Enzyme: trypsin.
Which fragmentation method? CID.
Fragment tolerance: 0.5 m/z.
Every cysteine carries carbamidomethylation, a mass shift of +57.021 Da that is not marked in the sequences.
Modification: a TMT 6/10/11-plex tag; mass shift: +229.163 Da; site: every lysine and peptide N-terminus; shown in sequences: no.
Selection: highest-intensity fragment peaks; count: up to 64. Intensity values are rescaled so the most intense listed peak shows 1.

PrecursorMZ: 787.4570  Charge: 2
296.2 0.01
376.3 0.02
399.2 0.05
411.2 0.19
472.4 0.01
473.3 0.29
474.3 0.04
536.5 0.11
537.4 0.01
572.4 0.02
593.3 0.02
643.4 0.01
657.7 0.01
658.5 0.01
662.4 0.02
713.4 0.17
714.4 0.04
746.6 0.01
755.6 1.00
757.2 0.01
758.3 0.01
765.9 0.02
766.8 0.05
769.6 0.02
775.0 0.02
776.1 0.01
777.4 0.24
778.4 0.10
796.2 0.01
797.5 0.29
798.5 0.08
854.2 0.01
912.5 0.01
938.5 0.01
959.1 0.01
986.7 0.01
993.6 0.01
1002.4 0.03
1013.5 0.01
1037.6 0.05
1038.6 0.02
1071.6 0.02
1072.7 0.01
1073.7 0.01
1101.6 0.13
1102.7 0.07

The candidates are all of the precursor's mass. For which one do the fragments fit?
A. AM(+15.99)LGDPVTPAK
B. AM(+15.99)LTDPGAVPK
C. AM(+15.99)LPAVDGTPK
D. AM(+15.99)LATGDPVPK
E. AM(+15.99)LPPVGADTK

Answer: B

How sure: 99%
Interpreted peaks: y1 (376.3) | y6++ (399.2) | y2 (473.3) | y2 M+1 (474.3) | y3 (572.4) | y4 (643.4) | b5 (777.4) | y6 (797.5) | y6 M+1 (798.5) | b8 (1002.4) | b9 (1101.6) | b9 M+1 (1102.7)